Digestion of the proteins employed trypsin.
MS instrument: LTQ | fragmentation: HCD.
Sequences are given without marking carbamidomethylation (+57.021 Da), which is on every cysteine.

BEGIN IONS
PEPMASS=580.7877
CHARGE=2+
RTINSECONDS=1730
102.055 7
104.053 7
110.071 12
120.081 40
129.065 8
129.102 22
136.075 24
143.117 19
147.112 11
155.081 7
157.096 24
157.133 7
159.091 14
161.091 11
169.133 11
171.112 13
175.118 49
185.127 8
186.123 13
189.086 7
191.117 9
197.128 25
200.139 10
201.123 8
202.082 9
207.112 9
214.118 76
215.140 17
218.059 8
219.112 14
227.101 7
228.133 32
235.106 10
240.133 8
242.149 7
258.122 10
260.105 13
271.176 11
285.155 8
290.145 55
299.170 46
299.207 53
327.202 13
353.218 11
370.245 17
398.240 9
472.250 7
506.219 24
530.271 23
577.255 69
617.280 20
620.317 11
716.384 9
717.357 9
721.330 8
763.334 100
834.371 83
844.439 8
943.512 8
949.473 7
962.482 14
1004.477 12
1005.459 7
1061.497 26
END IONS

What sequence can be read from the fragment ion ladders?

Precursor m/z 580.7877, charge 2+, neutral mass 1159.561 Da.

The y series goes from the C-terminus, and its starting value is water plus a proton (19.018):
y1 175.118: +156.100 = R
y2 290.145: +115.027 = D
y4 506.219: +216.074 = possibly D + T, or E + S
y5 577.255: +71.036 = A
y6 763.334: +186.079 = W
y7 834.371: +71.037 = A
y9 1004.477: +170.106 = possibly A + V, or G + L/I
y10 1061.497: +57.020 = G
Interval from the last y ion to the full peptide (MH+): 99.07 = V

For the b series, read from the N-terminus and start from a proton (1.007):
b(n) 157.096: +156.089 = possibly R, or G + V
b(n) 214.118: +57.022 = G
b(n) 327.202: +113.084 = L/I
b(n) 398.240: +71.038 = A

Partial sequence: VGGLAWA[216.074 Da]DR. Mass does not tell L from I, so L stands for either.

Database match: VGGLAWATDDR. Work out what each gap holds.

- TD: calculated 216.075, observed 216.074
Peptide mass: 1159.562 Da (calculated).

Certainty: 99%
Fragment assignments: 175.12 is y1, 290.15 is y2, 506.22 is y4, 577.26 is y5, 763.33 is y6, 834.37 is y7, 1004.48 is y9, 1061.50 is y10, 157.10 is b2, 214.12 is b3, 327.20 is b4, 398.24 is b5, 129.10 is a2, 186.12 is a3, 299.21 is a4, 370.25 is a5, 143.12 is internal GL-CO, 157.13 is internal LA-CO, 171.11 is internal GL, 185.13 is internal LA, 228.13 is internal GGL, 242.15 is internal GLA, 258.12 is internal AW, 299.17 is internal GGLA, 159.09 is imm W